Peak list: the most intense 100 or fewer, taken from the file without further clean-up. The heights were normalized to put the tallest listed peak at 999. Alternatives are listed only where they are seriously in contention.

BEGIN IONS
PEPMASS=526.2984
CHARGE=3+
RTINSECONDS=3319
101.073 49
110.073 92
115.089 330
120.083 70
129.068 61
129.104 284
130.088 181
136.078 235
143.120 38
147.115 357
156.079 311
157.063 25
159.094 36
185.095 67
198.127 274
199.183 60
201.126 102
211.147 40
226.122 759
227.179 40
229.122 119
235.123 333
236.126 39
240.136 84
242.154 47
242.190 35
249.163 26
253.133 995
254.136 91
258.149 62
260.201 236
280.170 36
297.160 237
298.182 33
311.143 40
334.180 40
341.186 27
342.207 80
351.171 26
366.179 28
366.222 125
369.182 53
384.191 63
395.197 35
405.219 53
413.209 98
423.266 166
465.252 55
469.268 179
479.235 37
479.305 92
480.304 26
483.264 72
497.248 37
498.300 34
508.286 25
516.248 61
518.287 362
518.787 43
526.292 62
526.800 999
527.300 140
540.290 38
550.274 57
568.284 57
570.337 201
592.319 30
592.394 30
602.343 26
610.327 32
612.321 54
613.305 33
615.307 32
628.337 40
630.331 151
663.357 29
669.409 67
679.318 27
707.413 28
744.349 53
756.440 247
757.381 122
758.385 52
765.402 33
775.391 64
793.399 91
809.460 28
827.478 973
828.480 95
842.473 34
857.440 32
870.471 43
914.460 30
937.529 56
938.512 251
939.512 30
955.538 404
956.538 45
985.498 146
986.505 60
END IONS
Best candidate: AGIEKEELDLLIPH
Conf.: secure
Modifications: none
Formula: C71H117N17O23
Precursor error: +14.3 ppm
Share of listed intensity explained: 22%
Backbone bonds with an ion: 10 of 13
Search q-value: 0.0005
Source protein: Beta-ketoacyl-[acyl-carrier-protein] synthase III (fabH, A0A1D2KCR8)
Location: 224-237
Protein's organism: Brochothrix thermosphacta
Observed mass: 1575.873 Da
Peptide ends: one end was not made by the enzyme
Residues whose order the peaks leave open: A1-G2, E4-E6
Identified fragments:
- y2, 253.13
- y2-H2O, 235.12
- y1, 156.08
- b9, 985.50
- y3, 366.22
- b7, 757.38
- Imm-H, 110.07
- y4, 479.31
- y2 13C, 254.14
- b2, 129.07
- b9 13C, 986.51
- b7 13C, 758.39
- a2, 101.07
- b3, 242.15
- b8, 870.47
- b6, 628.34
- y2-H2O 13C, 236.13
- a8, 842.47
- b6-H2O, 610.33
- y5, 592.39
- y6, 707.41
- y4 13C, 480.30

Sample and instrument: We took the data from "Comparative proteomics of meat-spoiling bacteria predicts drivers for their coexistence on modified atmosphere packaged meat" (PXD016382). Experimental condition: material: bacterial cells; medium: meat simulation medium; time: exponential growth phase. enzyme=trypsin. Tandem mass spectra were obtained on Q Exactive HF-X by means of HCD fragmentation.